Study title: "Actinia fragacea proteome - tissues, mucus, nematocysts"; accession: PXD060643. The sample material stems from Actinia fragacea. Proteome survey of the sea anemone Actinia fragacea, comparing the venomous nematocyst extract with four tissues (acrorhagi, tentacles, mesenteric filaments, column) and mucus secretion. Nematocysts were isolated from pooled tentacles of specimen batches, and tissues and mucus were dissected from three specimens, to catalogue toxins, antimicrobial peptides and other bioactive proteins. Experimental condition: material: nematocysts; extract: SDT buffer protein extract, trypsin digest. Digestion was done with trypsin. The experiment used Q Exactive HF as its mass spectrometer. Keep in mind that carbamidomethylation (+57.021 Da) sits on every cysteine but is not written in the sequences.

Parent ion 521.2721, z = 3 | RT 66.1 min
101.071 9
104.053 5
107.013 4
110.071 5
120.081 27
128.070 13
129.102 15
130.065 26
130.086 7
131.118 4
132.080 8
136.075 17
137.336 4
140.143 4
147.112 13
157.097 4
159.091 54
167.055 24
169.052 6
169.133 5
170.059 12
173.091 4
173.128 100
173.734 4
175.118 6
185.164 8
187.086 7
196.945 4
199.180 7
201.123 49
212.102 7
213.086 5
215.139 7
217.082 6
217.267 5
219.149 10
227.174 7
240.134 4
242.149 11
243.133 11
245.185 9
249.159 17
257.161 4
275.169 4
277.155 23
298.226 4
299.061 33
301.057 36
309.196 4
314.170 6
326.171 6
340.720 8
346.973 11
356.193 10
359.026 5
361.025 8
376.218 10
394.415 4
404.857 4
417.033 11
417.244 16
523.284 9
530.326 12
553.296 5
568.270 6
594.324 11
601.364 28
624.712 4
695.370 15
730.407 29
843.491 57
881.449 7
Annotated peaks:
| m/z | ion |
|---|---|
| 101.071 | Q immonium |
| 120.081 | F immonium |
| 129.102 | y1-H2O |
| 130.086 | y1-NH3 |
| 147.112 | y1 |
| 159.091 | W immonium |
| 242.149 | b2 |
| 257.161 | y2-H2O |
| 275.169 | y2 |
| 356.193 | b3 |
| 376.218 | y3 |
| 523.284 | y4 |
| 568.270 | b5 |
| 594.324 | y5 |
| 695.370 | y6 |
| 881.449 | y7 |
Rank 1: IQNPDLWTAFTQK - 99%
Mods: none
Chemical formula: C72H108N18O21
Theoretical neutral mass: 1560.7936 Da
Mass error: +0.5 ppm
Matched intensity: 22%
Backbone bonds with an ion: 10 of 12
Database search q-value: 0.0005
Protein: Protein mono-ADP-ribosyltransferase PARP12-like (LOC116300153, A0A6P8I9U6)
Residues: 553-565
Order not shown by the fragments: I1-Q2, P4-D5